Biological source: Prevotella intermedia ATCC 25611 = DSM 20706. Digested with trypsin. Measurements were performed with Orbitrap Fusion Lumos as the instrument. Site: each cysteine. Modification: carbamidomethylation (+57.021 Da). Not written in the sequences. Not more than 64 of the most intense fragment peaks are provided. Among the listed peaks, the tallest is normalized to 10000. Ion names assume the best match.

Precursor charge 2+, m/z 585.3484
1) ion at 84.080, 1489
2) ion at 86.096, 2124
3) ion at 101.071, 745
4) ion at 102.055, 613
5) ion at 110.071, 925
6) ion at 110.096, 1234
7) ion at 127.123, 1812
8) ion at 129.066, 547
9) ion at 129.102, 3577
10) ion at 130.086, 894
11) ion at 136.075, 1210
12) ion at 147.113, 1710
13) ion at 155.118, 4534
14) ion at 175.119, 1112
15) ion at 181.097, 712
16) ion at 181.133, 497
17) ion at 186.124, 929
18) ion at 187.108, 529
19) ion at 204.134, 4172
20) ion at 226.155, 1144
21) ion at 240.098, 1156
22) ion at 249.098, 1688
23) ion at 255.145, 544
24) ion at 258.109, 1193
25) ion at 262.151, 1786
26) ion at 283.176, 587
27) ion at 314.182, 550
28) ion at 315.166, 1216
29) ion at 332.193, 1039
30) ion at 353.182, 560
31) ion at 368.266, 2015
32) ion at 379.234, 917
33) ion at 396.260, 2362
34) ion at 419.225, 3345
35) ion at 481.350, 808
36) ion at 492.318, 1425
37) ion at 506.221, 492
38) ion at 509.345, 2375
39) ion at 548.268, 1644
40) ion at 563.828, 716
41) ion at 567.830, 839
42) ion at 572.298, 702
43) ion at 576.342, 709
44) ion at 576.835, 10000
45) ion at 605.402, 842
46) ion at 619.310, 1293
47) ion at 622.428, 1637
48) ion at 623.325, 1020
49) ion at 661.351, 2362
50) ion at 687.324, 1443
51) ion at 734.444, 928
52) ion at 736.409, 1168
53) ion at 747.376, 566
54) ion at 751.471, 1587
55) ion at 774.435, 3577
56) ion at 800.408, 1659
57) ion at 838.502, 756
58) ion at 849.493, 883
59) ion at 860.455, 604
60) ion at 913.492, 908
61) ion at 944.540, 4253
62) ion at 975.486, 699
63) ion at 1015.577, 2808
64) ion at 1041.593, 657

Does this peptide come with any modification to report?
Yes. To report: an acetaldehyde adduct on the N-terminus.

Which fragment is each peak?
147.113,y1 +K
204.134,y2 +G
332.193,y3 +Q
419.225,y4 +S
548.268,y5 +E
661.351,y6 +L
774.435,y7 +I
944.540,y9 +GI
1015.577,y10 +A
155.118,b1 +(+26)-K
226.155,b2 +A
283.176,b3 +G
396.260,b4 +I
509.345,b5 +I
622.428,b6 +L
751.471,b7 +E
838.502,b8 +S
129.102,y1-H2O
130.086,y1-NH3
186.124,y2-H2O
187.108,y2-NH3
314.182,y3-H2O
315.166,y3-NH3
379.234,b4-NH3
492.318,b5-NH3
605.402,b6-NH3
734.444,b7-NH3
127.123,a1
368.266,a4
481.350,a5
576.342,prec-H2O++
576.835,prec-NH3++
129.066,AG internal
84.080,K-NH3 immonium
86.096,L/I immonium
101.071,Q immonium
102.055,E immonium

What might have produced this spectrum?
#1 (+26)-KAGIILESQGK, probability 90%

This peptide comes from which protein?
Ancillary SecYEG translocon subunit/Cell division coordinator CpoB TPR domain-containing protein (CTI18_12565, A0A2A6EKK3), residues 181 to 191; it is shared, with other genes numbering 8.

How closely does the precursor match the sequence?
The m/z calculates to 585.3481, so the error is +0.6 ppm.

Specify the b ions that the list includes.
b1, b2, b3, b4, b5, b6, b7 and b8.